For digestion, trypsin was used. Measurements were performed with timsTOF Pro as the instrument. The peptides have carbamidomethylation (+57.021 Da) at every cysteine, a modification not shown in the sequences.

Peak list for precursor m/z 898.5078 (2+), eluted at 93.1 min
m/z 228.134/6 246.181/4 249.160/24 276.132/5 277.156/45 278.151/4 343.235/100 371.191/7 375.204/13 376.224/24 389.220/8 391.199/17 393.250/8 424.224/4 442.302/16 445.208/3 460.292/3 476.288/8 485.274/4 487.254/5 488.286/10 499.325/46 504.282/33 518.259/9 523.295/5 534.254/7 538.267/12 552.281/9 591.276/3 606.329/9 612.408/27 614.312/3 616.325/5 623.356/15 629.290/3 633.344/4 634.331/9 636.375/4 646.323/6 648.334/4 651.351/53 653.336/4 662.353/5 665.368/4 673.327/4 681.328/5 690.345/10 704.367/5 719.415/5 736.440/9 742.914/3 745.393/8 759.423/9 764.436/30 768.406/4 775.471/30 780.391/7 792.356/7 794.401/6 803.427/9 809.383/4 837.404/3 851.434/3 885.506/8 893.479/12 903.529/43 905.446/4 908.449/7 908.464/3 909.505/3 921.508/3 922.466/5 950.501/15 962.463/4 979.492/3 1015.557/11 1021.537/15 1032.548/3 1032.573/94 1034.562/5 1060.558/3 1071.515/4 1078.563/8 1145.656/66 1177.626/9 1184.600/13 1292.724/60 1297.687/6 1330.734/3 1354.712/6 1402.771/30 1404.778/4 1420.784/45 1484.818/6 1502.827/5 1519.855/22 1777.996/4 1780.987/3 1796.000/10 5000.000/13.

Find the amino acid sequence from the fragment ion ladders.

Precursor (2+) at m/z 898.5078: neutral mass 1795.001 Da.

y series, read from the C-terminus, starting from water plus a proton (19.018):
y2 246.181: +227.163 = tentatively K + V, order unknown
y3 343.235: +97.054 = P
y4 442.302: +99.067 = V
y5 499.325: +57.023 = G
y6 612.408: +113.083 = L/I
y7 775.471: +163.063 = Y
y8 903.529: +128.058 = Q
y9 1032.573: +129.044 = E
y10 1145.656: +113.083 = L/I
y11 1292.724: +147.068 = F
y12 1420.784: +128.060 = Q
y13 1519.855: +99.071 = V
From the last y ion to the intact peptide (MH+): 276.15 = tentatively L/I + Y, order unknown

From the N-terminus, the b series, with one proton (1.007) as its origin:
b2 277.156: +276.149 = tentatively L/I + Y, order unknown
b3 376.224: +99.068 = V
b4 504.282: +128.058 = Q
b5 651.351: +147.069 = F
b6 764.436: +113.085 = L/I
b7 893.479: +129.043 = E
b8 1021.537: +128.058 = Q
b9 1184.600: +163.063 = Y
b10 1297.687: +113.087 = L/I
b11 1354.712: +57.025 = G

Result: [276.149]VQFLEQYLGVP[227.163], incomplete where a mass is shown. L is written for L/I.

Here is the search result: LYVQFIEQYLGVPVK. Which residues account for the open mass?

276.149: LY, 276.147 by calculation
227.163: VK, 227.163 by calculation
Calculated mass 1794.992 Da; observed 1795.001 Da.

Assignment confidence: very strong
Peak labels: 228.134: int(VQ); 246.181: y(2); 249.160: a(2); 276.132: int(QF); 277.156: b(2); 343.235: y(3); 371.191: int(IEQ); 375.204: int(VQF); 376.224: b(3); 389.220: int(QFI); 391.199: int(YVQ); 442.302: y(4); 476.288: a(4); 487.254: b(4)-NH3; 488.286: int(VQFI); 499.325: y(5); 504.282: b(4); 518.259: int(QFIE); 534.254: int(IEQY); 538.267: int(YVQF); 612.408: y(6); 623.356: a(5); 633.344: b(5)-H2O; 651.351: b(5); 736.440: a(6); 764.436: b(6); 775.471: y(7); 893.479: b(7); 903.529: y(8); 1015.557: y(9)-NH3; 1021.537: b(8); 1032.573: y(9); 1145.656: y(10); 1184.600: b(9); 1292.724: y(11); 1297.687: b(10); 1354.712: b(11); 1402.771: y(12)-H2O; 1420.784: y(12); 1502.827: y(13)-NH3; 1519.855: y(13); 1796.000: precursor